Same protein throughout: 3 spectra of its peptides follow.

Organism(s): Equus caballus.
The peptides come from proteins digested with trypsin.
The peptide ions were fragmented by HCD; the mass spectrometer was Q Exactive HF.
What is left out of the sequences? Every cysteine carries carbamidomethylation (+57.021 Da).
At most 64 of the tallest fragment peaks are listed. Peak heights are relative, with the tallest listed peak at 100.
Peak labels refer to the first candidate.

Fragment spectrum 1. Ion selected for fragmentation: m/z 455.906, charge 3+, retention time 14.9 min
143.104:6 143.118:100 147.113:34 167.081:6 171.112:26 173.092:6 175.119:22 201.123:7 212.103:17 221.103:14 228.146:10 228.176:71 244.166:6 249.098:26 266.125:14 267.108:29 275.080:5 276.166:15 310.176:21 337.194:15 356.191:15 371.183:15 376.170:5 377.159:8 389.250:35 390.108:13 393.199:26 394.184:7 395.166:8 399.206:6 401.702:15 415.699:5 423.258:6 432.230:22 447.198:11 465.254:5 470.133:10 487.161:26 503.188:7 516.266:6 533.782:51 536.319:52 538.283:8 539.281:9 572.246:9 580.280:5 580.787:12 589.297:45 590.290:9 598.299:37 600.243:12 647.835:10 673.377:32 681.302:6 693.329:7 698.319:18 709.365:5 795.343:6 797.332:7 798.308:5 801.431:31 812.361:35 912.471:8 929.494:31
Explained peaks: 175.119 is y1+ +R, 276.166 is y2+ +T, 389.250 is y3+ +L, 536.319 is y4+ +F, 673.377 is y5+ +H, 337.194 is y5++, 801.431 is y6+ +Q, 929.494 is y7+ +Q, 465.254 is y7++, 533.782 is y8++ +H, 356.191 is y8+++, 598.299 is y9++ +E, 399.206 is y9+++, 647.835 is y10++ +V, 171.112 is b2+ +AV, 693.329 is b6+, 415.699 is b7++ +H, 912.471 is y7-NH3+, 589.297 is y9-H2O++, 143.118 is a2+, 249.098 is EH-H2O internal, 266.125 is HQ internal, 267.108 is EH internal, 377.159 is EHQ-H2O internal, 394.184 is HQQ internal, 395.166 is EHQ internal
Interpretation: AVEHQQHFLTR (99%)

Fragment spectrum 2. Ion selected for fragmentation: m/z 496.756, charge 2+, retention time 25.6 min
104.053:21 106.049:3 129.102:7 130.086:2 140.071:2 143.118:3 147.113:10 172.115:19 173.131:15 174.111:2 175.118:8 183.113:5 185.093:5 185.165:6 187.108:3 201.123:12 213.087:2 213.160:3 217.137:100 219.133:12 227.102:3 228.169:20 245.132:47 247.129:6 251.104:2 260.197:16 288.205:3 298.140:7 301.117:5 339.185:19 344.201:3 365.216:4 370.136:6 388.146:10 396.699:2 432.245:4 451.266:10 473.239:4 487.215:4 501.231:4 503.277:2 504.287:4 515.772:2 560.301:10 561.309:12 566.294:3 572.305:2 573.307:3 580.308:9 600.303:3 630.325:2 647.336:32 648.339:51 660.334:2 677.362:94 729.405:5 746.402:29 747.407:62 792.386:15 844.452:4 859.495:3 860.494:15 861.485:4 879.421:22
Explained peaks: 175.118 is y1+ +R, 288.205 is y2+ +L, 451.266 is y3+ +Y, 580.308 is y4+ +E, 677.362 is y5+ +P, 339.185 is y5++, 792.386 is y6+ +D, 396.699 is y6++, 879.421 is y7+ +S, 201.123 is b2+ +LS, 660.334 is y5-NH3+, 183.113 is b2-H2O+, 298.140 is b3-H2O+, 173.131 is a2+
Interpretation: LSDPEYLR (99%)
Probably mixed in: MLVSGAGDIK, charge 2, m/z 495.77; its peaks: 147.113 is y1+, 245.132 is b2+, 260.197 is y2+, 344.201 is b3+, 432.245 is y4+, 560.301 is y6+, 647.336 is y7+, 746.402 is y8+

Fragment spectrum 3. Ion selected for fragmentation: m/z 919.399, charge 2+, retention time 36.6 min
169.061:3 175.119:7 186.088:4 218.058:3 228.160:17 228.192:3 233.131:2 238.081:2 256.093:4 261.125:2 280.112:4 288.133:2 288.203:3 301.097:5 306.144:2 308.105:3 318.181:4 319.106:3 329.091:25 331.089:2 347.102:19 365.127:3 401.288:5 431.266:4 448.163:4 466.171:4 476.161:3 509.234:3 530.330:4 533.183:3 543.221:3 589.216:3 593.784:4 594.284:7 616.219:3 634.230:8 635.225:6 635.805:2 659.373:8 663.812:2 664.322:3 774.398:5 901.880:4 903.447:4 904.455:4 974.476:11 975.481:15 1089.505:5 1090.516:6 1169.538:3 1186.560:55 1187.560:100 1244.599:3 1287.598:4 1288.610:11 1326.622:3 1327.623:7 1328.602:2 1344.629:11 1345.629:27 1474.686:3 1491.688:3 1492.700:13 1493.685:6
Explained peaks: 175.119 is y1+ +R, 288.203 is y2+ +L, 401.288 is y3+ +L, 530.330 is y4+ +E, 659.373 is y5+ +E, 774.398 is y6+ +D, 903.447 is y7+ +E, 974.476 is y8+ +A, 1089.505 is y9+ +D, 1186.560 is y10+ +P, 593.784 is y10++, 1287.598 is y11+ +T, 1344.629 is y12+ +G, 1491.688 is y13+ +F, 347.102 is b3+ +EGC, 1169.538 is y10-NH3+, 1326.622 is y12-H2O+, 663.812 is y12-H2O++, 169.061 is b2-H2O+, 329.091 is b3-H2O+, 476.161 is b4-H2O+, 533.183 is b5-H2O+, 634.230 is b6-H2O+, 319.106 is a3+, 218.058 is GC internal, 280.112 is CF-CO internal, 288.133 is FGT-H2O internal, 306.144 is FGT internal, 308.105 is CF internal, 365.127 is GCF internal, 904.455 is y7+ 13C, 1090.516 is y9+ 13C
Interpretation: EGCFGTPDAEDEELLR (99%)

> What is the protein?
Chromosome 13 C16orf89 homolog (C13H16orf89, F6XS73).

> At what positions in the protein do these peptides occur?
LSDPEYLR (158-165), EGCFGTPDAEDEELLR (329-344), AVEHQQHFLTR (345-355).

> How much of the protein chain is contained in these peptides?
Sequence coverage is 9% (35 of 407 residues).